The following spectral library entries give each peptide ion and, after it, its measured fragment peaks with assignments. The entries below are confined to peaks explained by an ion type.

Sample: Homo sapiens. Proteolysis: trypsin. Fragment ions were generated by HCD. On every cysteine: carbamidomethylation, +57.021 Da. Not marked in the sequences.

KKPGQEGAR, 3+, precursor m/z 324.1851
[
> 70.066/26 "P immonium"
> 84.045/8 "E-H2O immonium"
> 84.081/100 "K-NH3 immonium"
> 101.071/3 "Q immonium"
> 101.107/3 "a1"
> 102.055/4 "E immonium"
> 129.102/26 "b2++"
> 155.081/3 "internal PG"
> 158.092/3 "y1-NH3"
> 175.119/10 "y1"
> 240.170/3 "b2-NH3"
> 246.156/4 "y2"
> 283.142/3 "internal PGQ"
> 303.177/28 "y3"
> 318.510/5 "prec-NH3+++"
> 349.165/5 "y7-NH3++"
> 357.679/7 "y7++"
> 413.213/7 "y8-NH3++"
> 414.209/6 "y4-H2O"
> 421.726/6 "y8++"
> 432.219/17 "y4"
> 543.253/4 "y5-NH3"
> 600.275/4 "y6-NH3"
> 617.299/5 "y6"
> 714.352/4 "y7"
]
Probability: 99%

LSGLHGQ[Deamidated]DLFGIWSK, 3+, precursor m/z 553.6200
[
> 110.072/42 "H immonium"
> 120.081/100 "F immonium"
> 129.102/17 "y1-H2O"
> 130.086/10 "y1-NH3"
> 143.118/19 "internal GL-CO"
> 147.113/16 "y1"
> 159.092/43 "W immonium"
> 171.113/8 "internal GL"
> 173.128/20 "a2"
> 201.124/19 "b2"
> 216.134/8 "y2-H2O"
> 234.145/37 "y2"
> 308.172/7 "internal GLH"
> 369.202/7 "y6++"
> 395.205/9 "internal SGLH"
> 420.224/47 "y3"
> 439.156/9 "internal HGQ[Deamidated]D"
> 508.287/7 "b5"
> 533.309/9 "y4"
> 590.330/58 "y5"
> 644.819/32 "y11++"
> 729.873/10 "y13++"
> 730.371/10 "y13++ M+1"
> 737.397/32 "y6"
> 764.385/8 "y14-H2O++"
> 773.388/41 "y14++"
> 809.378/45 "b8"
> 922.463/25 "b9"
> 1126.555/12 "b11"
> 1151.570/16 "y10"
]
Probability: 99%

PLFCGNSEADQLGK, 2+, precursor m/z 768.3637
[
> 120.081/40 "F immonium"
> 129.102/96 "y1-H2O"
> 147.113/43 "y1"
> 183.149/100 "a2"
> 204.134/48 "y2"
> 211.144/96 "b2"
> 428.251/20 "y4-NH3"
> 445.276/14 "y4"
> 518.242/16 "b4"
> 760.386/14 "y7"
> 1018.471/45 "y10"
> 1178.509/41 "y11"
> 1325.568/48 "y12"
]
Probability: 99%

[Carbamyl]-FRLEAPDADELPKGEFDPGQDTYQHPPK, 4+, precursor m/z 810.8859
[
> 226.155/22 "y2-H2O"
> 244.092/23 "internal QD"
> 244.165/36 "y2"
> 283.139/13 "internal PGQ"
> 315.166/12 "internal KGE"
> 341.218/100 "y3"
> 398.165/14 "internal DPGQ"
> 399.151/8 "internal PDAD"
> 478.282/9 "y4"
> 589.312/15 "b4"
> 625.795/8 "y11-NH3++"
> 634.306/50 "y11++"
> 660.345/30 "b5"
> 674.313/49 "internal PKGEFD"
> 769.402/13 "y6"
> 870.447/14 "y7"
> 872.426/18 "b7"
> 985.473/29 "y8"
> 987.466/57 "b17++"
> 1058.487/24 "b9"
> 1187.531/35 "b10"
> 1267.597/13 "y11"
> 1272.622/8 "a11"
> 1283.582/9 "b11-NH3"
> 1300.618/43 "b11"
]
Probability: 99%

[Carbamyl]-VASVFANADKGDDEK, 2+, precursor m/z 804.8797
[
> 115.087/15 "a1"
> 120.081/15 "F immonium"
> 129.102/19 "y1-H2O"
> 143.081/34 "b1"
> 147.113/20 "y1"
> 214.118/38 "b2"
> 258.145/28 "y2-H2O"
> 276.155/44 "y2"
> 283.140/88 "b3-H2O"
> 301.150/44 "b3"
> 382.208/91 "b4-H2O"
> 391.183/14 "y3"
> 400.219/39 "b4"
> 547.288/18 "b5"
> 563.230/17 "y5"
> 605.272/30 "y11++"
> 654.809/13 "y12++"
> 691.324/24 "y6"
> 698.324/27 "y13++"
> 733.841/46 "y14++"
> 796.362/24 "prec-NH3++"
> 991.431/40 "y9"
> 1062.468/56 "y10"
> 1191.528/12 "y11-H2O"
> 1192.518/16 "y11-NH3"
> 1209.538/100 "y11"
> 1308.608/15 "y12"
> 1333.600/26 "b13"
> 1395.630/16 "y13"
]
Probability: 99%